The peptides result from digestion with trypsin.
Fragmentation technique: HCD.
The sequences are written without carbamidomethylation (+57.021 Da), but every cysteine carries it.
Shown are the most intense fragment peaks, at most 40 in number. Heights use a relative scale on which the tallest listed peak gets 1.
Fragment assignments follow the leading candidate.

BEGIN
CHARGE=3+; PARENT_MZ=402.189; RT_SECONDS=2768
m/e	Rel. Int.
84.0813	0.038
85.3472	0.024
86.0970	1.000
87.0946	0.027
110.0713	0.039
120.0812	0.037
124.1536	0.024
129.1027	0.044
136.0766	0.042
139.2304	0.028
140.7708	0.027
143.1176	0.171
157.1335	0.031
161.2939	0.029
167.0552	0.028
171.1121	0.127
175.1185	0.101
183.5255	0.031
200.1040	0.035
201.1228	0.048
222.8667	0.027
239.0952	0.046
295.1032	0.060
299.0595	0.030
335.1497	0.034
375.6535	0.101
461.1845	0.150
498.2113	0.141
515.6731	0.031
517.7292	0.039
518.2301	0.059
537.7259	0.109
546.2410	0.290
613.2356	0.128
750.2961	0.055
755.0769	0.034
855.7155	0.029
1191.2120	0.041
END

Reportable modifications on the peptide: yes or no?
Yes. Mods: deamidation on N7.

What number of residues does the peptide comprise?
Residue count: 10.

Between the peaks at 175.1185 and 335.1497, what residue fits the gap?
They sit 160.0312 apart, and that matches cysteine (C) with carbamidomethylation (residue mass 160.0306).

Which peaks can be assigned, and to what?
immonium L/I	86.0970
immonium H	110.0713
immonium Y	136.0766
a2	143.1176
b2	171.1121
y1	175.1185
y2	335.1497
y5^2	375.6535
y7^2	461.1845
y3	498.2113
y8^2	517.7292
y9-17^2	537.7259
y9^2	546.2410
y4	613.2356
y5	750.2961

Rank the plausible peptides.
LGLGNHN[Deamidated]YCR (prob. 0.99)

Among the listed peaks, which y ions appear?
y1, y2, y3, y4, y5, y7, y8 and y9.

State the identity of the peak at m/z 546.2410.
Assignment for m/z 546.2410: y9^2, i.e. the last 9 residues (GLGNHNYCR), charge 2+.

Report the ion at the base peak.
m/z 86.0970: immonium L/I, the immonium ion of leucine or isoleucine.